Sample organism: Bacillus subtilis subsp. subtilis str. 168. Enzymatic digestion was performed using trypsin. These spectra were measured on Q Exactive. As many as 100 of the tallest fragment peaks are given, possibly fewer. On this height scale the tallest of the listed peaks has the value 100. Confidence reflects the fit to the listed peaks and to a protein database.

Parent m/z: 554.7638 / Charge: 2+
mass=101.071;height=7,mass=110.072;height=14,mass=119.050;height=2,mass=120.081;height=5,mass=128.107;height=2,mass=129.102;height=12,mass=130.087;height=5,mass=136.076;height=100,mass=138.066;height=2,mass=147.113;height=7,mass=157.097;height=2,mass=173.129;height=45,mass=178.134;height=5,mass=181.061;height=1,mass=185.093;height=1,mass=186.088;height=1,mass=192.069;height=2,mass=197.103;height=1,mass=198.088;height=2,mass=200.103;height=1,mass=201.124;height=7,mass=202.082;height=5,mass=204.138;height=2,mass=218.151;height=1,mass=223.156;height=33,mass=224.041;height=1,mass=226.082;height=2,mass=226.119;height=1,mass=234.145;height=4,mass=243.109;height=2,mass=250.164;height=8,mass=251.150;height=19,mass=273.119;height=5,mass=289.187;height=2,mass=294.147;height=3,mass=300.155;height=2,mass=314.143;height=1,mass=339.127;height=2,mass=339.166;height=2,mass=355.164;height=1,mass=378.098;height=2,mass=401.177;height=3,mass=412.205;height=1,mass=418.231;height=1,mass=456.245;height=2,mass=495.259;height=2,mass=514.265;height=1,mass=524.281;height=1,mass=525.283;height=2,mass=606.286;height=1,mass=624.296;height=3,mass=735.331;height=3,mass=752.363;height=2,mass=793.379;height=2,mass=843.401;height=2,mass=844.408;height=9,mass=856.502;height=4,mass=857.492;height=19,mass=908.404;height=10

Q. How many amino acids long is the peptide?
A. It has 10 residues.

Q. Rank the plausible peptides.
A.
1) TVDDM[Oxidation]IEAAK (secure, 99%)

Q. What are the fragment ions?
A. {"y1-H2O": 129.102, "y1-NH3": 130.087, "y1": 147.113, "a2": 173.129, "b2": 201.124, "y2": 218.151, "y3": 289.187, "DDM[Oxidation] internal": 378.098, "y4": 418.231, "y7": 793.379, "y8-CH4SO": 844.408, "y8": 908.404}

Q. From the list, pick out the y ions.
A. y1, y2, y3, y4, y7 and y8.